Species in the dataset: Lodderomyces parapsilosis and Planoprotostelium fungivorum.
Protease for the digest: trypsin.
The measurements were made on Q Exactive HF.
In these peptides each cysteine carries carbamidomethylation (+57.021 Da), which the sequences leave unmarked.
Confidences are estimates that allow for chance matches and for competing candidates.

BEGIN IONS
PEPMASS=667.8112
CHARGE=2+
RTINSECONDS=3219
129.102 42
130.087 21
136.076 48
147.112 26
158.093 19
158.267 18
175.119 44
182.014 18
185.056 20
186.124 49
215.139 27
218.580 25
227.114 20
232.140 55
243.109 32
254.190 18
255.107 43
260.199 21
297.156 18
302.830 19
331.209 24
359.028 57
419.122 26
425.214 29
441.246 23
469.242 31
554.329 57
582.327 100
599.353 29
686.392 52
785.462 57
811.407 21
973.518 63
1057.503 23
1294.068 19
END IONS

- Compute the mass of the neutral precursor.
  The neutral mass is 1333.608 Da, from (m/z − 1.00728) × 2.

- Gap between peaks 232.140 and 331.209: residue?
  The residue matching the gap of 99.069 is valine (V), residue mass 99.068.

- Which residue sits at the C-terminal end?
  Residue: arginine (R).

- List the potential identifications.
  DDMGMVNQIVGR
Probability: 0.99

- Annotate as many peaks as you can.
  158.093 is y1-17; 175.119 is y1; 232.140 is y2; 331.209 is y3; 419.122 is b4; 686.392 is y6; 785.462 is y7; 973.518 is y9

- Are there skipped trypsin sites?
  No site was missed.

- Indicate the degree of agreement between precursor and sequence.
  We calculate m/z 667.8132, so the error is -3.0 ppm.